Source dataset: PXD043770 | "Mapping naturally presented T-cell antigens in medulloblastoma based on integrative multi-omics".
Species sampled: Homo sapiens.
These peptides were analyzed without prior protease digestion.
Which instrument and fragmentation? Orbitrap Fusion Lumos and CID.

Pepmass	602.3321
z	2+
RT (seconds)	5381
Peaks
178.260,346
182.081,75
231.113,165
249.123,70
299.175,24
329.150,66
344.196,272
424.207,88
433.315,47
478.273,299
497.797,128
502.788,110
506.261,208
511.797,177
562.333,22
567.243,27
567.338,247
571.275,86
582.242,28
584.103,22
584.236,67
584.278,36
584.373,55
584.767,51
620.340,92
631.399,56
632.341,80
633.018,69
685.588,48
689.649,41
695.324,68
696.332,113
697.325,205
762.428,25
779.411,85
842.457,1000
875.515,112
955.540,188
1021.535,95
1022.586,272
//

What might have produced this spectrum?
FTLPFRIFY [99%]

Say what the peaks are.
182.081 -> y1 | 231.113 -> b2-18 | 249.123 -> b2 | 329.150 -> y2 | 344.196 -> b3-18 | 478.273 -> y7^2 | 502.788 -> b8-18^2 | 511.797 -> b8^2 | 762.428 -> b6 | 842.457 -> y6 | 875.515 -> b7 | 955.540 -> y7 | 1022.586 -> b8

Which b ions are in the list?
b2, b6, b7 and b8.

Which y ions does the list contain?
y1, y2, y6 and y7.

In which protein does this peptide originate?
Lysophosphatidic acid receptor 6 (LPAR6, P43657), residues 68 to 76.